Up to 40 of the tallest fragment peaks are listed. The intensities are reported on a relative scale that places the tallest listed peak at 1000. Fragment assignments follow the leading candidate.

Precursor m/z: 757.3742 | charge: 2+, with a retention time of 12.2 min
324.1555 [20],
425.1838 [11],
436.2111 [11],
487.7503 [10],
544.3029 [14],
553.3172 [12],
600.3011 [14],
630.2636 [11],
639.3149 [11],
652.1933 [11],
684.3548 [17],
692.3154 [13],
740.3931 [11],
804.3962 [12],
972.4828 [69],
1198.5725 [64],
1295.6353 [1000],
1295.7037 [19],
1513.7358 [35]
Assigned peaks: 804.3962 (y7), 972.4828 (y9), 1198.5725 (y11), 1295.6353 (y12), 639.3149 (b6), 1513.7358 (parent), 324.1555 (internal PPE)
Assignment: FAPPEPAEAWSGVR
ID confidence: probable, 90%
Formula: C70H100N18O20 | Calculated monoisotopic mass: 1512.7361 Da | Mass error: -1.5 ppm | Intensity explained: 89% | Bond coverage: 5 of 13 | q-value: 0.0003 | Neutral mass: 1512.734 Da

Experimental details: The protease used was trypsin.